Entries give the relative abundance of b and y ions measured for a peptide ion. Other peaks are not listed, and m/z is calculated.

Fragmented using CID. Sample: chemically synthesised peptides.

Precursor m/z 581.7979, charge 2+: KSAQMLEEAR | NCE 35
    (175.119 3) <y1>
    (216.134 3) <b2>
    (246.156 43) <y2>
    (287.171 2) <b3>
    (375.199 15) <y3>
    (415.230 2) <b4>
    (438.716 2) <y7++>
    (459.223 3) <b8++>
    (474.234 2) <y8++>
    (494.742 1) <b9++>
    (504.241 15) <y4>
    (517.750 40) <y9++>
    (546.270 6) <b5>
    (617.325 26) <y5>
    (659.354 6) <b6>
    (748.366 31) <y6>
    (788.397 10) <b7>
    (876.424 20) <y7>
    (917.440 45) <b8>
    (947.461 38) <y8>
    (988.477 7) <b9>
    (1034.494 100) <y9>

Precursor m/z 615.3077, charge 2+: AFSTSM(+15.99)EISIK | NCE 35
    (219.113 16) <b2>
    (260.197 4) <y2>
    (306.145 9) <b3>
    (347.229 43) <y3>
    (407.193 1) <b4>
    (412.215 4) <y7++>
    (460.313 9) <y4>
    (462.739 1) <y8++>
    (494.225 3) <b5>
    (506.255 66) <y9++>
    (579.789 13) <y10++>
    (589.356 9) <y5>
    (641.260 3) <b6>
    (736.391 14) <y6>
    (770.303 5) <b7>
    (823.423 41) <y7>
    (883.387 33) <b8>
    (924.471 30) <y8>
    (970.419 5) <b9>
    (1011.503 100) <y9>
    (1083.503 11) <b10>

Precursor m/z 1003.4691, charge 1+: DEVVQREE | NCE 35
    (344.145 3) <b3>
    (443.214 1) <b4>
    (561.263 1) <y4>
    (660.331 2) <y5>
    (727.373 10) <b6>
    (759.400 29) <y6>
    (856.416 13) <b7>
    (888.442 100) <y7>

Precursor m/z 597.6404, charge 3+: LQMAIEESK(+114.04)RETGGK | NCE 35
    (242.150 7) <b2>
    (373.190 1) <b3>
    (488.762 1) <y8++>
    (553.283 3) <y9++>
    (572.787 1) <b9++>
    (617.805 4) <y10++>
    (674.347 4) <y11++>
    (709.865 10) <y12++>
    (775.386 100) <y13++>
    (839.415 3) <y14++>

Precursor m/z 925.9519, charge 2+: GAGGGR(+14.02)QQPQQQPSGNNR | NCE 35
    (289.162 2) <y2>
    (300.130 2) <b5>
    (403.205 2) <y3>
    (460.226 7) <y4>
    (470.247 11) <b6>
    (514.747 1) <y9++>
    (540.271 1) <b11++>
    (547.258 3) <y5>
    (563.273 2) <y10++>
    (598.306 10) <b7>
    (627.303 22) <y11++>
    (644.311 62) <y6>
    (691.332 3) <y12++>
    (696.342 3) <b14++>
    (724.853 2) <b15++>
    (726.364 45) <b8>
    (772.370 18) <y7>
    (776.390 4) <y13++>
    (781.875 2) <b16++>
    (804.901 7) <y14++>
    (823.417 2) <b9>
    (833.412 5) <y15++>
    (838.896 4) <b17++>
    (861.923 12) <y16++>
    (897.441 5) <y17++>
    (900.428 20) <y8>
    (951.476 12) <b10>
    (1028.487 4) <y9>
    (1079.534 25) <b11>
    (1125.540 100) <y10>
    (1207.593 81) <b12>
    (1253.598 16) <y11>
    (1304.645 1) <b13>
    (1381.657 24) <y12>
    (1391.677 6) <b14>
    (1448.699 3) <b15>
    (1562.742 4) <b16>
    (1676.785 15) <b17>

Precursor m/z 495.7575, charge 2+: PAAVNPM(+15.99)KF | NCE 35
    (166.086 54) <y1>
    (169.097 35) <b2>
    (240.134 46) <b3>
    (294.181 35) <y2>
    (326.660 8) <y5++>
    (339.203 42) <b4>
    (376.194 4) <y6++>
    (411.713 12) <y7++>
    (413.218 77) <b8++>
    (441.217 38) <y3>
    (447.231 31) <y8++>
    (453.246 58) <b5>
    (538.269 69) <y4>
    (550.298 19) <b6>
    (652.312 100) <y5>
    (697.334 50) <b7>
    (751.381 38) <y6>
    (822.418 73) <y7>
    (825.429 42) <b8>
    (893.455 23) <y8>

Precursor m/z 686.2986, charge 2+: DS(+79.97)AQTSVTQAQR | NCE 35
    (303.178 12) <y2>
    (354.070 1) <b3>
    (374.215 29) <y3>
    (482.128 9) <b4>
    (502.273 20) <y4>
    (509.767 4) <y9++>
    (545.286 4) <y10++>
    (583.176 8) <b5>
    (603.321 81) <y5>
    (628.785 100) <y11++>
    (670.208 5) <b6>
    (702.389 19) <y6>
    (769.276 7) <b7>
    (789.421 33) <y7>
    (870.324 2) <b8>
    (890.469 36) <y8>
    (998.383 4) <b9>
    (1018.528 5) <y9>
    (1069.420 7) <b10>
    (1089.565 1) <y10>
    (1197.478 8) <b11>

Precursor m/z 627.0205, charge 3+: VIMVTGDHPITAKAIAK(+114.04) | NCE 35
    (213.160 9) <b2>
    (261.156 2) <y1>
    (332.193 2) <y2>
    (344.200 6) <b3>
    (443.269 4) <b4>
    (513.819 3) <y9++>
    (516.314 2) <y4>
    (532.284 1) <b10++>
    (544.316 4) <b5>
    (582.348 4) <y10++>
    (601.338 3) <b6>
    (618.326 6) <b12++>
    (639.862 3) <y11++>
    (668.373 16) <y12++>
    (715.446 2) <y6>
    (716.365 2) <b7>
    (717.892 2) <b14++>
    (718.896 49) <y13++>
    (768.431 27) <y14++>
    (774.434 4) <b15++>
    (809.953 5) <b16++>
    (816.494 3) <y7>
    (833.951 100) <y15++>
    (853.424 1) <b8>
    (890.493 6) <y16++>
    (1026.631 2) <y9>

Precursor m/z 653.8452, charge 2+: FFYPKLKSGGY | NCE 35
    (239.103 16) <y2>
    (256.129 2) <y5++>
    (295.144 33) <b2>
    (296.124 5) <y3>
    (342.181 2) <b5++>
    (376.719 8) <y7++>
    (383.156 2) <y4>
    (425.245 23) <y8++>
    (458.207 8) <b3>
    (462.771 1) <b7++>
    (506.287 5) <b8++>
    (506.777 74) <y9++>
    (511.251 10) <y5>
    (534.797 5) <b9++>
    (555.260 11) <b4>
    (563.308 44) <b10++>
    (580.311 8) <y10++>
    (624.335 11) <y6>
    (752.430 9) <y7>
    (796.439 6) <b6>
    (849.483 100) <y8>
    (924.534 5) <b7>
    (1011.566 3) <b8>
    (1012.546 25) <y9>
    (1068.588 18) <b9>
    (1125.609 7) <b10>
    (1159.615 2) <y10>

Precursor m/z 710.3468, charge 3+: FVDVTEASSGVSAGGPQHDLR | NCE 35
    (247.144 4) <b2>
    (288.203 2) <y2>
    (362.171 7) <b3>
    (461.239 4) <b4>
    (519.260 1) <y10++>
    (562.287 2) <b5>
    (597.305 4) <y12++>
    (640.821 6) <y13++>
    (684.337 12) <y14++>
    (691.330 2) <b6>
    (719.855 8) <y15++>
    (762.367 2) <b7>
    (784.377 18) <y16++>
    (834.900 57) <y17++>
    (849.399 1) <b8>
    (879.443 1) <y8>
    (884.435 12) <y18++>
    (921.419 2) <b19++>
    (941.948 100) <y19++>
    (991.482 2) <y20++>

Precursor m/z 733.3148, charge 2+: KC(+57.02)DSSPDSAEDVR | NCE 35
    (274.187 66) <y2>
    (289.133 3) <b2>
    (389.214 4) <y3>
    (404.160 9) <b3>
    (444.707 1) <y8++>
    (491.192 2) <b4>
    (518.257 2) <y4>
    (578.224 8) <b5>
    (589.294 4) <y5>
    (669.267 13) <y12++>
    (675.277 1) <b6>
    (676.326 38) <y6>
    (790.304 24) <b7>
    (791.353 11) <y7>
    (877.336 1) <b8>
    (888.406 54) <y8>
    (948.373 3) <b9>
    (975.438 15) <y9>
    (1062.470 28) <y10>
    (1077.415 6) <b10>
    (1177.497 21) <y11>
    (1192.442 100) <b11>
    (1291.511 4) <b12>
    (1337.527 29) <y12>

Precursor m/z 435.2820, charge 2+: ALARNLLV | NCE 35
    (185.128 5) <b2>
    (231.170 11) <y2>
    (320.200 13) <b6++>
    (343.221 1) <y6++>
    (376.742 100) <b7++>
    (399.763 2) <y7++>
    (412.267 10) <b4>
    (526.310 2) <b5>
    (614.398 1) <y5>
    (639.394 33) <b6>
    (685.436 14) <y6>
    (752.478 52) <b7>

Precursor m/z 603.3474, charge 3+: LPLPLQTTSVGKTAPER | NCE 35
    (211.144 5) <b2>
    (324.228 4) <b3>
    (401.214 2) <y3>
    (472.251 2) <y4>
    (573.299 6) <y5>
    (637.839 2) <y12++>
    (694.381 4) <y13++>
    (742.907 100) <y14++>
    (758.416 2) <y7>
    (799.449 26) <y15++>
    (817.462 1) <b16++>
    (847.975 9) <y16++>

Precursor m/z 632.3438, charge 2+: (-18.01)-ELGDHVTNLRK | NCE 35
    (225.123 2) <b2>
    (303.214 4) <y2>
    (365.732 1) <y6++>
    (416.298 6) <y3>
    (434.262 100) <y7++>
    (491.775 2) <y8++>
    (520.286 4) <y9++>
    (530.341 13) <y4>
    (534.231 42) <b5>
    (559.291 40) <b10++>
    (576.828 2) <y10++>
    (730.457 26) <y6>
    (734.347 6) <b7>
    (848.390 4) <b8>
    (867.516 3) <y7>
    (961.474 8) <b9>
    (1117.575 5) <b10>